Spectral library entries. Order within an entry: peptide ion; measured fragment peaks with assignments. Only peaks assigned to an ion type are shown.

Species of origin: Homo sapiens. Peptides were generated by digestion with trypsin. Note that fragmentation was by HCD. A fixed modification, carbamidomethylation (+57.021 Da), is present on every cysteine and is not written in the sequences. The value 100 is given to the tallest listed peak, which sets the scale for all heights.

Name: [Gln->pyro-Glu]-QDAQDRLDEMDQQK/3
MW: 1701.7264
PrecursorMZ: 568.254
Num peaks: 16
129.104 100 y1-H2O
130.088 21 y1-NH3
147.115 69 y1
257.165 22 y2-H2O
258.147 48 y2-NH3
298.108 20 b3
315.132 20 int DAQ
385.223 24 y3-H2O
386.207 23 y3-NH3
403.237 23 y3
500.253 40 y4-H2O
518.263 97 y4
639.303 25 y10 2+
649.306 65 y5
697.299 53 b6
925.413 67 b8
Reliability: 99%

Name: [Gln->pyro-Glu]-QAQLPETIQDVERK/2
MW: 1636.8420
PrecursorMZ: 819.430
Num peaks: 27
101.071 6 immonium Q
147.113 2 y1
183.076 2 b2
199.108 2 int PE-CO
200.103 3 int AQ
227.103 7 int PE
283.140 5 a3
303.213 5 y2
310.140 4 int PET-H2O
311.135 100 b3
328.152 6 int PET
396.225 7 a4
424.220 8 b4
432.255 2 y3
531.325 8 y4
598.818 4 y10-H2O 2+
599.315 5 y10-H2O 2+ 13C
607.822 48 y10 2+
646.354 8 y5
664.364 9 y11 2+
774.410 12 y6
810.911 1 precursor-NH3 2+
887.497 5 y7
988.541 11 y8
1117.578 6 y9
1196.618 6 y10-H2O
1214.636 68 y10
Reliability: 99%